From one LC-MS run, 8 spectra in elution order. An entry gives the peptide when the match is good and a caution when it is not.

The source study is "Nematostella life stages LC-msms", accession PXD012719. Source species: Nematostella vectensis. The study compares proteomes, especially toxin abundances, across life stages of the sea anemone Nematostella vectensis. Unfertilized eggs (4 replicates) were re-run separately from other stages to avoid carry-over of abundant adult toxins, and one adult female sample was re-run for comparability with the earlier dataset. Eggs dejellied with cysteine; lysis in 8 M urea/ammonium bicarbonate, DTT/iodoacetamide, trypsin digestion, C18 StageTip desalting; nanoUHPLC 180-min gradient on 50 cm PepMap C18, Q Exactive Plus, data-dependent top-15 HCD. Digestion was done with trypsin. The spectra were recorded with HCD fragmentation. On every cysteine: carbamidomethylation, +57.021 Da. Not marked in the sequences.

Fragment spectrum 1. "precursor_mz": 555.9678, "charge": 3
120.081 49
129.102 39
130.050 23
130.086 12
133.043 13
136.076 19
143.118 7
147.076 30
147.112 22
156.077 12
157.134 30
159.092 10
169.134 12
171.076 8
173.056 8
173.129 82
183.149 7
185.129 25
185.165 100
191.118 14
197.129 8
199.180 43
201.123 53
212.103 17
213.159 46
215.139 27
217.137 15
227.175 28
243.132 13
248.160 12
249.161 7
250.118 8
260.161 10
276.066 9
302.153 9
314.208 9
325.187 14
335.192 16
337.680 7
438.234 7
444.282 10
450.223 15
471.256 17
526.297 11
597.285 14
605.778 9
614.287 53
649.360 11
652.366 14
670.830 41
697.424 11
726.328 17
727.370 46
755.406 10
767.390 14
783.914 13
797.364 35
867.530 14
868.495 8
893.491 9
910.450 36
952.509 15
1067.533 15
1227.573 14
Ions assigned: 147.11 (y1+), 248.16 (y2+), 335.19 (y3+), 652.37 (y6+), 767.39 (y7+), 952.51 (y9+), 1067.53 (y10+), 1227.57 (y11+), 614.29 (y11++), 670.83 (y12++), 727.37 (y13++), 783.91 (y14++), 213.16 (b2+), 129.10 (y1-H2O+), 130.09 (y1-NH3+), 605.78 (y11-NH3++), 185.17 (a2+), 120.08 (immonium F), 133.04 (immonium C(cam))
Top candidate: VLLLCDGKDGFLSTK (prob. 99%)
Elemental formula: C74H124N18O23S
Calculated mass: 1664.8807 Da
Precursor error: +0.5 ppm
Backbone bonds with an ion: 11 of 14
Protein's organism: Nematostella vectensis

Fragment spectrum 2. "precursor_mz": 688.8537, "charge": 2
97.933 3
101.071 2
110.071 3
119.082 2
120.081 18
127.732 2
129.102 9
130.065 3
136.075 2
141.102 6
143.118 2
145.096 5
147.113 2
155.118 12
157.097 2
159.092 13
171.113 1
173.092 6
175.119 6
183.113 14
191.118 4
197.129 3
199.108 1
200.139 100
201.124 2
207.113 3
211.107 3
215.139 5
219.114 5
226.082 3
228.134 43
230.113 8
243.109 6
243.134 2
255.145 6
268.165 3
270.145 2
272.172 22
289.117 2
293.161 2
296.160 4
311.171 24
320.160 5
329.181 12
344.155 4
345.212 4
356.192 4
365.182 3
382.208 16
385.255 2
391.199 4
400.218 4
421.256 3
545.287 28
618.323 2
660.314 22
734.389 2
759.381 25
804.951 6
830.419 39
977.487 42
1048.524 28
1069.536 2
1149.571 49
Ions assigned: 175.12 (y1+), 272.17 (y2+), 385.26 (y3+), 545.29 (y4+), 660.31 (y5+), 759.38 (y6+), 830.42 (y7+), 977.49 (y8+), 1048.52 (y9+), 1149.57 (y10+), 228.13 (b2+), 329.18 (b3+), 400.22 (b4+), 618.32 (b6+), 255.15 (y2-NH3+), 211.11 (b2-NH3+), 311.17 (b3-H2O+), 382.21 (b4-H2O+), 200.14 (a2+), 143.12 (internal AV-CO), 145.10 (internal TA-CO), 171.11 (internal AV), 173.09 (internal TA), 191.12 (internal AF-CO), 197.13 (internal IT-H2O), 215.14 (internal IT), 219.11 (internal AF), 320.16 (internal TAF), 391.20 (internal TAFA), 120.08 (immonium F)
Top candidate: NITAFAVDCIPR (prob. 99%)
Elemental formula: C60H97N17O18S
Calculated mass: 1375.6918 Da
Precursor error: +0.7 ppm
Backbone bonds with an ion: 10 of 11

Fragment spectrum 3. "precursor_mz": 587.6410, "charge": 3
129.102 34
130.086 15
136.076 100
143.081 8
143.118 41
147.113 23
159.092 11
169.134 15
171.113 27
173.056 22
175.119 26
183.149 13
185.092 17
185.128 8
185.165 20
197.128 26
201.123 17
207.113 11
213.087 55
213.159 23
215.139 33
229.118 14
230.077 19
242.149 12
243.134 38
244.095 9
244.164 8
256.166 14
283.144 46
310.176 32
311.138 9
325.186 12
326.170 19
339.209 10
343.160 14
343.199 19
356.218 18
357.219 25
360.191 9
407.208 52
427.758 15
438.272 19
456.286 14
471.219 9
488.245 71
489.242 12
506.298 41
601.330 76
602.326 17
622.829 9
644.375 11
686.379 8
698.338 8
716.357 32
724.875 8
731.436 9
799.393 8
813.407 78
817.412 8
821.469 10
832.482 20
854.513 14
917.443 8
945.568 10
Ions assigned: 175.12 (y1+), 488.25 (y4+), 601.33 (y5+), 716.36 (y6+), 813.41 (y7+), 407.21 (y7++), 171.11 (b2+), 471.22 (y4-NH3+), 817.41 (b8-H2O+), 143.12 (a2+), 326.17 (internal IPD), 136.08 (immonium Y)
Top candidate: AVEYLTTGIPDLPSER (prob. 90%)
Elemental formula: C78H125N19O27
Calculated mass: 1759.8992 Da
Precursor error: +1.1 ppm
Backbone bonds with an ion: 6 of 15
Protein's organism: Nematostella vectensis

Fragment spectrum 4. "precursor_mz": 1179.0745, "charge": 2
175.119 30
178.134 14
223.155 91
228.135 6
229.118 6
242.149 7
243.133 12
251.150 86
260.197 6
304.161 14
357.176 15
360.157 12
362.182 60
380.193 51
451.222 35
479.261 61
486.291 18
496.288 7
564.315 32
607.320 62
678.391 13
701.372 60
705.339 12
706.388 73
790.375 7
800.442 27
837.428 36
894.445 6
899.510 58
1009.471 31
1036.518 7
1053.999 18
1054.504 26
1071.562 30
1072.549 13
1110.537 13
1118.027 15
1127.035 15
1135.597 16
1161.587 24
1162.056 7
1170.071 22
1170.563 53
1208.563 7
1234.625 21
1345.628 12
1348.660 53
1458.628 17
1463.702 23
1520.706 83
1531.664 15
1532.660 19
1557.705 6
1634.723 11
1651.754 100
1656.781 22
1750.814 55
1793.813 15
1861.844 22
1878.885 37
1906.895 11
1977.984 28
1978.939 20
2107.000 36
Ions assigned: 175.12 (y1+), 304.16 (y2+), 451.22 (y3+), 564.32 (y4+), 701.37 (y5+), 800.44 (y6+), 899.51 (y7+), 1071.56 (y9+), 1234.63 (y10+), 1348.66 (y11+), 1463.70 (y12+), 1520.71 (y13+), 1651.75 (y14+), 1750.81 (y15+), 1878.89 (y16+), 2107.00 (y18+), 1054.00 (y18++), 1110.54 (y19++), 251.15 (b2+), 380.19 (b3+), 479.26 (b4+), 607.32 (b5+), 706.39 (b6+), 837.43 (b7+), 894.45 (b8+), 1009.47 (b9+), 1458.63 (b13+), 1557.71 (b14+), 1656.78 (b15+), 1793.81 (b16+), 1906.90 (b17+), 1634.72 (y14-NH3+), 1861.84 (y16-NH3+), 362.18 (b3-H2O+), 223.16 (a2+), 678.39 (a6+), 1170.07 (precursor-H2O++), 1170.56 (precursor-NH3++), 228.14 (internal VQ), 229.12 (internal EV), 243.13 (internal IE), 357.18 (internal EVQ), 1054.50 (y18++ isotope)
Top candidate: HIEVQVMGDNYGDVVHLFER (prob. 99%)
Elemental formula: C104H157N29O32S
Calculated mass: 2356.1270 Da
Precursor error: +3.2 ppm
Backbone bonds with an ion: 18 of 19

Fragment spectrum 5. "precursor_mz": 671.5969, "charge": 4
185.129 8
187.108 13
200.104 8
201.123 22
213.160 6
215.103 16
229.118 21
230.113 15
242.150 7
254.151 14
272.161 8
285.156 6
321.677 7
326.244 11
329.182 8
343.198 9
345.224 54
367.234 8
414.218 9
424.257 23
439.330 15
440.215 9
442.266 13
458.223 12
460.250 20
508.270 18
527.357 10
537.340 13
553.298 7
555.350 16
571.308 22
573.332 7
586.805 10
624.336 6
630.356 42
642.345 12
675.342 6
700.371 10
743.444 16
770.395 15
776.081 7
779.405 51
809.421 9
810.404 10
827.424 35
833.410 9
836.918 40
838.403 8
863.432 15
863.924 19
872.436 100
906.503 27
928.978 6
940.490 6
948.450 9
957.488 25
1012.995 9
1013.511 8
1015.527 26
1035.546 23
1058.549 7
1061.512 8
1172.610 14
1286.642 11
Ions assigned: 345.22 (y3+), 460.25 (y4+), 573.33 (y5+), 630.36 (y6+), 743.44 (y7+), 906.50 (y8+), 1035.55 (y9+), 1172.61 (y10+), 586.81 (y10++), 1286.64 (y11+), 700.37 (y12++), 779.41 (y14++), 836.92 (y15++), 872.44 (y16++), 928.98 (y17++), 957.49 (y18++), 229.12 (b2+), 458.22 (b4+), 571.31 (b5+), 642.35 (b6+), 827.42 (b8+), 863.43 (y16-H2O++), 863.92 (y16-NH3++), 1013.00 (y19-NH3++), 440.22 (b4-H2O+), 553.30 (b5-H2O+), 624.34 (b6-H2O+), 809.42 (b8-H2O+), 810.40 (b8-NH3+), 201.12 (a2+), 185.13 (internal LA), 200.10 (internal AQ), 230.11 (internal TQ), 242.15 (internal QL), 254.15 (internal GTL-H2O), 272.16 (internal GTL), 329.18 (internal TLN), 343.20 (internal TQL)
Top candidate: VETQLAQGIADGTLNHEYLGIDGLR (prob. 99%)
Elemental formula: C116H187N33O40
Calculated mass: 2682.3613 Da
Precursor error: -1.0 ppm
Backbone bonds with an ion: 19 of 24
Protein's organism: Nematostella vectensis

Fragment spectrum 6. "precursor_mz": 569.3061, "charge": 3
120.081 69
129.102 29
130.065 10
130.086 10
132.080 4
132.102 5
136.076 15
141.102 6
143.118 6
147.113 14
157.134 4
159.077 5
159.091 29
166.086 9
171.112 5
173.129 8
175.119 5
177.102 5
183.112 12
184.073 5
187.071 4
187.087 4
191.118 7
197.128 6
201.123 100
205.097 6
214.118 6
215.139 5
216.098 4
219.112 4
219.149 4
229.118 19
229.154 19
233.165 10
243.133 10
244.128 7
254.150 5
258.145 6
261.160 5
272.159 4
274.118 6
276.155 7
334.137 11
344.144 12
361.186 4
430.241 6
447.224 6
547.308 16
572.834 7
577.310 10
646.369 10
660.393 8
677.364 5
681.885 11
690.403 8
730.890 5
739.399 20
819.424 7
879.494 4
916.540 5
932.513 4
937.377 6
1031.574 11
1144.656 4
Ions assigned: 147.11 (y1+), 276.16 (y2+), 547.31 (y5+), 660.39 (y6+), 916.54 (y8+), 1031.57 (y9+), 1144.66 (y10+), 572.83 (y10++), 646.37 (y11++), 681.89 (y12++), 739.40 (y13++), 229.12 (b2+), 344.14 (b3+), 129.10 (y1-H2O+), 130.09 (y1-NH3+), 258.15 (y2-H2O+), 730.89 (y13-NH3++), 201.12 (a2+), 143.12 (internal IG-CO), 159.08 (internal GT), 171.11 (internal IG), 187.07 (internal DA), 191.12 (internal AF-CO), 197.13 (internal TL-H2O), 215.14 (internal TL), 219.11 (internal AF), 233.17 (internal FI-CO), 243.13 (internal LE), 244.13 (internal DK), 254.15 (internal IGT-H2O), 261.16 (internal FI), 272.16 (internal IGT), 334.14 (internal DAF), 447.22 (internal LDAF), 120.08 (immonium F)
Top candidate: DLDAFIDKQIGTLEK (prob. 95%)
Elemental formula: C76H124N18O26
Calculated mass: 1704.8934 Da
Precursor error: +1.8 ppm
Backbone bonds with an ion: 10 of 14

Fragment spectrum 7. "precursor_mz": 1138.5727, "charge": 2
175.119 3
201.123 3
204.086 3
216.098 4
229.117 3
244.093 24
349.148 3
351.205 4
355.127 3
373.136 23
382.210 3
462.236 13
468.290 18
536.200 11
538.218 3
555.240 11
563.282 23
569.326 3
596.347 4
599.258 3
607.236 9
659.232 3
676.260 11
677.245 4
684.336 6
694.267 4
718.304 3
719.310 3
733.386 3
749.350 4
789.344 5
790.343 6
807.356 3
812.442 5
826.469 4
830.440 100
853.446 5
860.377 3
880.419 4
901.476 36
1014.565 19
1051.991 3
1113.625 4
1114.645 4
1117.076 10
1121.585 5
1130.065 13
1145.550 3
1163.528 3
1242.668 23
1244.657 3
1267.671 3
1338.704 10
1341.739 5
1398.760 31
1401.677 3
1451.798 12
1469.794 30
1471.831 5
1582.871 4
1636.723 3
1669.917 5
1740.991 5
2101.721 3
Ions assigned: 462.24 (y3+), 563.28 (y4+), 733.39 (y6+), 830.44 (y7+), 901.48 (y8+), 1014.57 (y9+), 1113.63 (y10+), 1242.67 (y11+), 1341.74 (y12+), 1398.76 (y13+), 1469.79 (y14+), 1582.87 (y15+), 1669.92 (y16+), 244.09 (b2+), 373.14 (b3+), 536.20 (b4+), 607.24 (b5+), 694.27 (b6+), 807.36 (b7+), 1163.53 (b11+), 1451.80 (y14-H2O+), 355.13 (b3-H2O+), 676.26 (b6-H2O+), 677.25 (b6-NH3+), 789.34 (b7-H2O+), 860.38 (b8-H2O+), 216.10 (a2+), 1130.07 (precursor-NH3++), 201.12 (internal SI), 229.12 (internal VE), 684.34 (internal PGITWE), 790.34 (b7-H2O+ isotope)
Top candidate: NEEYASIAGVEVLAPGITWEK (prob. 99%)
Elemental formula: C103H158N24O34
Calculated mass: 2275.1372 Da
Precursor error: -2.8 ppm
Backbone bonds with an ion: 16 of 20
Protein's organism: Nematostella vectensis

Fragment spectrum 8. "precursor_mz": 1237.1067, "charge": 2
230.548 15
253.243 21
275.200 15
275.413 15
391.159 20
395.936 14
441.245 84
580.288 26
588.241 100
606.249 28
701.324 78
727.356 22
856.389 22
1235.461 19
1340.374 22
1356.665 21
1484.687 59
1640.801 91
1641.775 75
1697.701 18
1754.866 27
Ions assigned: no ion series assigned
Top candidate: no confident match